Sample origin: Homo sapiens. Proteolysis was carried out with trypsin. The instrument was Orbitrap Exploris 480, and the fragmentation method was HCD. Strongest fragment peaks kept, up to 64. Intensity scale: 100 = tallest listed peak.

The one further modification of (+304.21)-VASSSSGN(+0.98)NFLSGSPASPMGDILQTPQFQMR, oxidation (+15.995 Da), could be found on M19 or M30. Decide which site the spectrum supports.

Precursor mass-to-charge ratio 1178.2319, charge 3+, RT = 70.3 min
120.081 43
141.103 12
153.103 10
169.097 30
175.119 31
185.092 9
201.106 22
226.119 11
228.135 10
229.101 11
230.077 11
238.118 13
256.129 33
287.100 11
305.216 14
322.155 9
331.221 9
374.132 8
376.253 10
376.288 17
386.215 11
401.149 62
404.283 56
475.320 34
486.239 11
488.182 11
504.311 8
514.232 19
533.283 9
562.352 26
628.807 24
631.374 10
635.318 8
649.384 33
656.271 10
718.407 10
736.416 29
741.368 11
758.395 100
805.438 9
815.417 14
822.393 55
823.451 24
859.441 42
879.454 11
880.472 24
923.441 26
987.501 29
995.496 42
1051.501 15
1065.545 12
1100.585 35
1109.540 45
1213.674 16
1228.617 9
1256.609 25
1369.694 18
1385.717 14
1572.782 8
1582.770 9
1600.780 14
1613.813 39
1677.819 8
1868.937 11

Modified at M30: (+304.21)-VASSSSGN(+0.98)NFLSGSPASPMGDILQTPQFQM(+15.99)R. The observation of y6 at 822.393, y7 at 923.441 and y8 at 1051.501 is consistent with M30 and inconsistent with M19.

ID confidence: 98%
Peaks accounted for:
mz,ion
120.081,imm(F)
141.103,int PA-CO
169.097,int PA
175.119,y1
185.092,int SP
201.106,int PM-CO
226.119,int PQ
229.101,int PM
230.077,int N(+0.98)N
238.118,int SPA-H2O
256.129,int SPA
287.100,int GN(+0.98)N
305.216,whole tag
322.155,y2
374.132,int SGN(+0.98)N
376.288,a1
386.215,y3-CH4SO
401.149,int PMGD
404.283,b1
475.320,b2
514.232,int PMGDI
533.283,y4-CH4SO
562.352,b3
631.374,b4-H2O
649.384,b4
718.407,b5-H2O
736.416,b5
758.395,y6-CH4SO
805.438,b6-H2O
822.393,y6
823.451,b6
859.441,y7-CH4SO
880.472,b7
923.441,y7
987.501,y8-CH4SO
995.496,b8
1051.501,y8
1100.585,y9-CH4SO
1109.540,b9
1213.674,y10-CH4SO
1228.617,a10
1256.609,b10
1369.694,b11
1385.717,y12-CH4SO
1572.782,a14
1582.770,b14-H2O
1600.780,b14
1613.813,y14-CH4SO
1677.819,y14
1868.937,y17-CH4SO